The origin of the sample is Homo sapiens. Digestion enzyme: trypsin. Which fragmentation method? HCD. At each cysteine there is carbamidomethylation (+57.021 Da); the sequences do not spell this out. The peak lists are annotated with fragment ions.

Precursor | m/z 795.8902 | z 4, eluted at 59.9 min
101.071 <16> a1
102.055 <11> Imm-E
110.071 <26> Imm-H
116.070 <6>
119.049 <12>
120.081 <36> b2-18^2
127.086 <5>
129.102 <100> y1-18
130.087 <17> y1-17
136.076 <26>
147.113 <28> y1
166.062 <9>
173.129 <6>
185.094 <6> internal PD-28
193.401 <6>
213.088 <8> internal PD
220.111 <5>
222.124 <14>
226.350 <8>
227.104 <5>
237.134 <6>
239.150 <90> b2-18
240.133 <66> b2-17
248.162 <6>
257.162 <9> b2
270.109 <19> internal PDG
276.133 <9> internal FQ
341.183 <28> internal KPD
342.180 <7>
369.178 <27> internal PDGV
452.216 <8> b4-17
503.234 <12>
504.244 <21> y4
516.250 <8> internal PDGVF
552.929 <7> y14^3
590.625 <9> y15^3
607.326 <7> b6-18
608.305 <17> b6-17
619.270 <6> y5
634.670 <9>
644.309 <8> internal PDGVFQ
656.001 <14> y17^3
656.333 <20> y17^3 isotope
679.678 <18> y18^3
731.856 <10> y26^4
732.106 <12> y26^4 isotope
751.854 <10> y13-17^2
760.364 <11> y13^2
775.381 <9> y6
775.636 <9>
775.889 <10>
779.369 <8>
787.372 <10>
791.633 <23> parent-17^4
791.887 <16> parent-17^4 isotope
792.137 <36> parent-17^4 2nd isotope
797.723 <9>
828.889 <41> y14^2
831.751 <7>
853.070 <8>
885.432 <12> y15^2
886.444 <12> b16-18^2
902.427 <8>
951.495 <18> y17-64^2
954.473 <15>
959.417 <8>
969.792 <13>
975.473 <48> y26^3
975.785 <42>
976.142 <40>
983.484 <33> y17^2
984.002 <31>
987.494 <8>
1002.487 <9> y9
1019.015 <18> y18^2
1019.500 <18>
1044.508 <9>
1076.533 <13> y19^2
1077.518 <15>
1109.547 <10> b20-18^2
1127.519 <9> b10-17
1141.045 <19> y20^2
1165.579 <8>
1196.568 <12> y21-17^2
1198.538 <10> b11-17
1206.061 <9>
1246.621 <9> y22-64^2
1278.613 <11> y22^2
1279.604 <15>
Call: QKPDGVFQEDAPVIHQEM[+15.9949]IGGLRN[+0.9840]NNEK
Estimated probability: 0.70
Other possibilities: QKPDGVFQEDAPVIHQEM[+15.9949]IGGLRNN[+0.9840]NEK [0.15]; QKPDGVFQEDAPVIHQEM[+15.9949]IGGLRNNN[+0.9840]EK [0.10]
Same sequence; the site is what is uncertain.
Taxon: Homo sapiens | Observed mass: 3179.532 Da